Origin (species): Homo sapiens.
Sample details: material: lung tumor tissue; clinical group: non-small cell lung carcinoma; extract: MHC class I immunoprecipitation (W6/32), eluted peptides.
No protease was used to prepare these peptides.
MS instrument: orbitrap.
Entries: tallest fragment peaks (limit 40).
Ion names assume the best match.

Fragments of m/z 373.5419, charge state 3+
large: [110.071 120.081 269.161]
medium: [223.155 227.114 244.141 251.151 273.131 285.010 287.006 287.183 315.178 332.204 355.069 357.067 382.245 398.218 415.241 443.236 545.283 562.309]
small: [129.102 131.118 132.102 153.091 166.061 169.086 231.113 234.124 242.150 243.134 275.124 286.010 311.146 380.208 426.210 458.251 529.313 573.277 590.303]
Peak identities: imm(F) 120.081, imm(H) 110.071, y2+ 269.161, y2-H2O+ 251.151, internal FFLH 545.283, b4+ 443.236, b2-NH3+ 227.114, b2+ 244.141, a4+ 415.241, b3+ 315.178, internal FLH 398.218, y3+ 382.245, a5+ 562.309, a3+ 287.183, b5-NH3+ 573.277, y4+ 529.313, b5+ 590.303, y1+ 132.102, b4-NH3+ 426.210
Best match: SRAQFFLHL
Probability correct: 99%
Mods: none
Formula: C53H79N15O12
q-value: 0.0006